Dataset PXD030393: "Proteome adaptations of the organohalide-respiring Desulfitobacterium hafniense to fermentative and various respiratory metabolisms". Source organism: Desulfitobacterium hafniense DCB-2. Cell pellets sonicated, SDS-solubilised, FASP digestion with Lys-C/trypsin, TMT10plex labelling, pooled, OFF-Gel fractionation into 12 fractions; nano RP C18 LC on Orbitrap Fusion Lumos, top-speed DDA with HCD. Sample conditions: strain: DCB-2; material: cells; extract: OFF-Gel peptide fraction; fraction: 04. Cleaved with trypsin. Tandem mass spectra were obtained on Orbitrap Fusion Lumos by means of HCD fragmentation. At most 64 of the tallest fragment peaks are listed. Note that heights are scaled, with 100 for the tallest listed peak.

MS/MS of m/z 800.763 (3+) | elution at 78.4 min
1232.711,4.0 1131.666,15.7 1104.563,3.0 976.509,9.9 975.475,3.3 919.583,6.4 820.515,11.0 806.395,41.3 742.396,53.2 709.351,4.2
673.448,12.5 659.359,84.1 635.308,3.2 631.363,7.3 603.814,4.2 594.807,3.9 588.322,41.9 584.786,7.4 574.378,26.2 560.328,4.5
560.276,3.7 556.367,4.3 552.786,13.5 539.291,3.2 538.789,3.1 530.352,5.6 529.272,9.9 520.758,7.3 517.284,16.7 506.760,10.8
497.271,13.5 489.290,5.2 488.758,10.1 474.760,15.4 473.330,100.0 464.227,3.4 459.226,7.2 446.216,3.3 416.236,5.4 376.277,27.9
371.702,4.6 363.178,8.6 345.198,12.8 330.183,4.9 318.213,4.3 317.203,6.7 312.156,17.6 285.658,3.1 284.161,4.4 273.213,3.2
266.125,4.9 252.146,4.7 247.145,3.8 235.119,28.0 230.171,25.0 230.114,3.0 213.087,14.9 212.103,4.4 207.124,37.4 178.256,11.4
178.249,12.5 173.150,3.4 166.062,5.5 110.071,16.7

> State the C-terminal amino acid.
It is lysine (K).

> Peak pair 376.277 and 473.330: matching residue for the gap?
Between the peaks lies a gap of 97.053, matching proline (P), for which the residue mass is 97.053.

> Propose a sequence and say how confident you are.
[TMT6plex]-DATAAM[Oxidation]PHQTPDVFVTPK[TMT6plex]
Assignment confidence: confident

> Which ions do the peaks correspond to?
473.330 y(2)
659.359 b(5)
742.396 b(6)-CH4SO
588.322 b(4)
806.395 b(6)
207.124 int(PH-CO)
235.119 int(PH)
376.277 y(1)
574.378 y(3)
230.171 cleaved tag
312.156 int(PDV)
110.071 Imm-H
517.284 b(3)
1131.666 y(8)
213.087 int(PD)
345.198 b(1)
673.448 y(4)
820.515 y(5)
976.509 b(8)-CH4SO
363.178 int(PHQ)
584.786 b(9)^2+
631.363 a(5)
520.758 b(8)^2+
459.226 int(PDVF)
317.203 a(1)
919.583 y(6)
416.236 b(2)
489.290 a(3)
266.125 int(HQ)
560.328 a(4)
212.103 int(QT-H2O)
556.367 y(3)-H2O
1232.711 y(9)
247.145 int(VF)
464.227 int(PHQT)
635.308 b(10)^2+
230.114 int(QT)
1104.563 b(9)-CH4SO

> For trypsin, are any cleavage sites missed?
No, none.

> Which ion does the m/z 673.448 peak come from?
The peak at m/z 673.448 comes from y(4), that is, the last 4 residues (VTPK), charge 1+.